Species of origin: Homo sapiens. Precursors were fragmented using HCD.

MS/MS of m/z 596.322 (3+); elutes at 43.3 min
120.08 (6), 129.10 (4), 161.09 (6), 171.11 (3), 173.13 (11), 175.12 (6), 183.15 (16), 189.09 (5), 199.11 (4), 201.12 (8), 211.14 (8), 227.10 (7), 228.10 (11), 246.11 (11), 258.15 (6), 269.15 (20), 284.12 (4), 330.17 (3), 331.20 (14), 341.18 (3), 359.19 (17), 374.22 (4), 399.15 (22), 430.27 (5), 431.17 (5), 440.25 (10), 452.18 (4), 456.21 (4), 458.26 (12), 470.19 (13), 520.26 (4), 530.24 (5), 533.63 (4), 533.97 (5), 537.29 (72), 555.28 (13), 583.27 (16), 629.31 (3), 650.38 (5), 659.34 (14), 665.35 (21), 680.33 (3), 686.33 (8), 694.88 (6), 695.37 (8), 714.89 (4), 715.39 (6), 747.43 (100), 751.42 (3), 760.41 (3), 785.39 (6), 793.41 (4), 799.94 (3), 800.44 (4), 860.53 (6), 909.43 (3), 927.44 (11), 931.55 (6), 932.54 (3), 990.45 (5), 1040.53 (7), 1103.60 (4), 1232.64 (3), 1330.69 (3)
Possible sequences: {"TSGLVPEGDALPIPGAHR": "very strong"}
PTMs: none | Share of listed intensity explained: 76% | Cleavages seen: 12 of 17 | From protein: Cytosolic 10-formyltetrahydrofolate dehydrogenase (ALDH1L1, O75891) | Residues: 251-268 | Organism: Homo sapiens | Observed mass: 1785.944 Da
Labelled peaks: 161.09 a2, 171.11 int(GL), 175.12 y1, 183.15 int(LP-CO), 189.09 b2, 199.11 int(PE-CO), 211.14 int(LP), 227.10 int(PE), 228.10 b3-H2O, 246.11 b3, 258.15 int(SGL), 269.15 y5 2+, 284.12 int(PEG), 331.20 a4, 341.18 b4-H2O, 359.19 b4, 374.22 y7 2+, 399.15 int(PEGD), 430.27 a5, 458.26 b5, 470.19 int(PEGDA), 520.26 y5-NH3, 533.63 y16 3+, 533.97 y16 3+ isotope, 537.29 y5, 583.27 int(PEGDAL), 650.38 y6, 665.35 y13 2+, 714.89 y14 2+, 715.39 y14 2+ isotope, 747.43 y7, 799.94 y16 2+, 800.44 y16 2+ isotope, 909.43 b10-H2O, 927.44 b10, 931.55 y9, 1040.53 b11, 1103.60 y11, 1232.64 y12